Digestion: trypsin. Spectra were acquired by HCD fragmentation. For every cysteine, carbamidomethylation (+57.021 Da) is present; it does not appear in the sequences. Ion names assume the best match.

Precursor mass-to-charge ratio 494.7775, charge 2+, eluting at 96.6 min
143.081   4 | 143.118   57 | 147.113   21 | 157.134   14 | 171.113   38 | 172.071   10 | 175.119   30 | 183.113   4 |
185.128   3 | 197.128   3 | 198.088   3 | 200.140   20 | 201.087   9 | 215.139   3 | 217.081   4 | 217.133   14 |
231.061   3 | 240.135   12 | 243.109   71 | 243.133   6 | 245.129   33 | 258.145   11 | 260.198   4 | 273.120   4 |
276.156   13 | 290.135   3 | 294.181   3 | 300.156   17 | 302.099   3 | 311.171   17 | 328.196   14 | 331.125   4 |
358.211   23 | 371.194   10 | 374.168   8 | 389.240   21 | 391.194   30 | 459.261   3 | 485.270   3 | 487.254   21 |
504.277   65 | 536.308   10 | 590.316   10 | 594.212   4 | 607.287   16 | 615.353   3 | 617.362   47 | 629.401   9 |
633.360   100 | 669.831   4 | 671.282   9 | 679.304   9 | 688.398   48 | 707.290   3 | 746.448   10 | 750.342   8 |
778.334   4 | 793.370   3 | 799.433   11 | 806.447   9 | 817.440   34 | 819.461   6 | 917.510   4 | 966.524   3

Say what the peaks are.
147.113: y1
243.109: b3
258.145: y2-H2O
276.156: y2
358.211: IPF internal
389.240: y3
459.261: y8^2+
487.254: PFLE internal
536.308: y4
615.353: y5-H2O
633.360: y5
746.448: y6
917.510: y8

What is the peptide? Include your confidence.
{"AGNIPFLEK": "99%"}

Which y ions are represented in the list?
y1, y2, y3, y4, y5, y6 and y8.

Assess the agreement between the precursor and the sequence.
By calculation the m/z is 494.7767, which means an error of +1.5 ppm.